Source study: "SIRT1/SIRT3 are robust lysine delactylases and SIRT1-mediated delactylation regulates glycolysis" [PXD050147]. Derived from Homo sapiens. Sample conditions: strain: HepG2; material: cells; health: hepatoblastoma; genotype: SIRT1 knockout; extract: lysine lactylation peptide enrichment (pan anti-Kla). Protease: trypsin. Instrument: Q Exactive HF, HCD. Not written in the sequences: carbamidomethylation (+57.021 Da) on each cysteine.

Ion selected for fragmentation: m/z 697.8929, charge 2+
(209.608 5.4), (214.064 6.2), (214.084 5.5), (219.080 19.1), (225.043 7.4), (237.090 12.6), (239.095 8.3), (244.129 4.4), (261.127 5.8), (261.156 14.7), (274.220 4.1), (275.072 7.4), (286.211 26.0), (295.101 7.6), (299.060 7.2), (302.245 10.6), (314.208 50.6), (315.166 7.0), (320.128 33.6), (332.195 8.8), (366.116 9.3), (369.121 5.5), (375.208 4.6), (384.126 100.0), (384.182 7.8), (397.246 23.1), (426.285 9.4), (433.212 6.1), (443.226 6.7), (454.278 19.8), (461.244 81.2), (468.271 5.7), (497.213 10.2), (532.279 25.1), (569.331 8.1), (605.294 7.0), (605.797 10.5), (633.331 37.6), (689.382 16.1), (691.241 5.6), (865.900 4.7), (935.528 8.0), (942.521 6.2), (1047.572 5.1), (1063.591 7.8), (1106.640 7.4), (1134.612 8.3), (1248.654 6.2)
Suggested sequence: RPSLPPSK[+72.0211]QANK
Match confidence: 0.40
Assignments:
* 454.28 = b4
* 689.38 = precursor-NH3^2
* 261.16 = y2
* 426.29 = a4
* 332.20 = y3
* 1134.61 = b10
* 935.53 = b8
* 1063.59 = b9
* 1106.64 = a10
* 315.17 = y3-NH3
* 443.23 = y4-NH3
* 1248.65 = b11
* 468.27 = b8^2
* 244.13 = y2-NH3